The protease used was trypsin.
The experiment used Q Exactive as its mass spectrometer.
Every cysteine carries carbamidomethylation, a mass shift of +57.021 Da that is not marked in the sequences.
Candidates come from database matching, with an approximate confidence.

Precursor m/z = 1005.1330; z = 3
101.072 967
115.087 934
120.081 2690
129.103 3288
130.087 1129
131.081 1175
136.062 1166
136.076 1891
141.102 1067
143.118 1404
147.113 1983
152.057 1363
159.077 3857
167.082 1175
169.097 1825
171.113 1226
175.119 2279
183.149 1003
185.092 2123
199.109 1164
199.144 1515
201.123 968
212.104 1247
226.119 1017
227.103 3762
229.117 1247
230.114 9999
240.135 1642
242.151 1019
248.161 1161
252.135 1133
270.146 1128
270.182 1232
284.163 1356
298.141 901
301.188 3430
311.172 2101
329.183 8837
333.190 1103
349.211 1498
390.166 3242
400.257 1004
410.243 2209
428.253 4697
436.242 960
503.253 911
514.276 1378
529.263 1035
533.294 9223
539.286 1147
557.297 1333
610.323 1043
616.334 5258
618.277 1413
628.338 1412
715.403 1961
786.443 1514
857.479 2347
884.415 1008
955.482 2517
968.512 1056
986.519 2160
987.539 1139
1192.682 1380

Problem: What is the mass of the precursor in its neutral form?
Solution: Subtract 1.00728 from the m/z and multiply the result by 3: 3012.377 Da.

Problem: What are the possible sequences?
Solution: SAAVVVEAPEYLDEDNNLEAAVT[+79.9663]PSTTK (confidence 98%)

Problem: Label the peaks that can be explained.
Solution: 147.113 y(1) +K, 248.161 y(2) +T, 349.211 y(3) +T, 436.242 y(4) +S, 533.294 y(5) +P, 884.415 y(8) +AVT[+79.9663], 159.077 b(2) +SA, 230.114 b(3) +A, 329.183 b(4) +V, 428.253 b(5) +V, 129.103 y(1)-H2O, 130.087 y(1)-NH3, 616.334 y(6)-H3PO4, 715.403 y(7)-H3PO4, 786.443 y(8)-H3PO4, 857.479 y(9)-H3PO4, 986.519 y(10)-H3PO4, 212.104 b(3)-H2O, 311.172 b(4)-H2O, 410.243 b(5)-H2O, 131.081 a(2), 301.188 a(4), 400.257 a(5), 141.102 int AP-CO, 143.118 int AV-CO, 167.082 int PS-H2O, 169.097 int AP, 171.113 int AV, 185.092 int PS, 199.109 int PE-CO, 199.144 int VV, 201.123 int VE-CO, 227.103 int PE, 229.117 int VE, 242.151 int AAV, 270.182 int AVV, 298.141 int EAP, 390.166 int PEY, 503.253 int PEYL, 618.277 int PEYLD, 136.076 immonium Y

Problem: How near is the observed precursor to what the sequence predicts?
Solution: The calculated m/z comes out at 1005.1357, for an error of -2.7 ppm.

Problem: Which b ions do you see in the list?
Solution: b2, b3, b4 and b5.

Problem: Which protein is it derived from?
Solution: IEC3 subunit of the Ino80 complex, chromatin re-modelling-domain-containing protein (NCU03858, Q7RW76), residues 332 to 359.

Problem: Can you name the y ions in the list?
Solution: y1, y2, y3, y4, y5 and y8.